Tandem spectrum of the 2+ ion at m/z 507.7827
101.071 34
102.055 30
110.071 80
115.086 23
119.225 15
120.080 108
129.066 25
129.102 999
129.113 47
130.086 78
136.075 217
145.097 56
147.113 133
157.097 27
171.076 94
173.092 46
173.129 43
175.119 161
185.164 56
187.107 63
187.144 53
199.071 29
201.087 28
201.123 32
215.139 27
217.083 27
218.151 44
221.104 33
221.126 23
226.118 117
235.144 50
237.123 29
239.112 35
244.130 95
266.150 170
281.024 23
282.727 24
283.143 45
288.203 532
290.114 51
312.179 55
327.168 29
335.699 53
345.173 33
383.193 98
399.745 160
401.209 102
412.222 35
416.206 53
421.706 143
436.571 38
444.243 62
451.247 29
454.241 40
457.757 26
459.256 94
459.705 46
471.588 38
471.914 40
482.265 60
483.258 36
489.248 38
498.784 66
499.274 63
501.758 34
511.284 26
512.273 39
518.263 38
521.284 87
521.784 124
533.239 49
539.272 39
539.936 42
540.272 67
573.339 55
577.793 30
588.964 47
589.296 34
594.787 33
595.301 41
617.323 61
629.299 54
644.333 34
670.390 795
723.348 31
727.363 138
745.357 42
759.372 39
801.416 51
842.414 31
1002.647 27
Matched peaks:
- 175.12: y_1 +R
- 288.20: y_2 +I
- 573.34: y_5 +GID
- 670.39: y_6 +P
- 335.70: y_6²⁺
- 399.75: y_7²⁺ +K
- 217.08: b_2 +TD
- 345.17: b_3 +K
- 727.36: b_7
- 199.07: b_2-H2O
- 327.17: b_3-H2O
- 498.78: p-H2O²⁺
- 499.27: p-NH3²⁺
- 383.19: internal-PGID
- 129.11: R immonium
Suggested sequence: TDKPGIDIR (0.95)
Molecular formula: C43H75N13O15 | Theoretical neutral mass: 1013.5506 Da | Error: +0.3 ppm | Intensity explained: 31% | Backbone bonds with an ion: 5 of 8 | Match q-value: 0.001 | Protein match: ABC transporter permease (ABID13_001067, A0A3E2VLH7) | Taxon: Enterocloster citroniae | Measured neutral mass: 1013.551 Da | Residues the ladder does not order: T1-D2, G5-D7

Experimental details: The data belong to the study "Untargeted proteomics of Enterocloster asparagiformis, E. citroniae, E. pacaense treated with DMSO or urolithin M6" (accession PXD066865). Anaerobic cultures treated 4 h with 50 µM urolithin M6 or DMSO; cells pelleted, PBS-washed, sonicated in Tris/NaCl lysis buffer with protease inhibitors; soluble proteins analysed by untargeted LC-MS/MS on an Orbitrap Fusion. The sample: material: cell lysate; treatment: vehicle (DMSO); time: 4 h. For digestion, trypsin was used. Instrument | Orbitrap Fusion.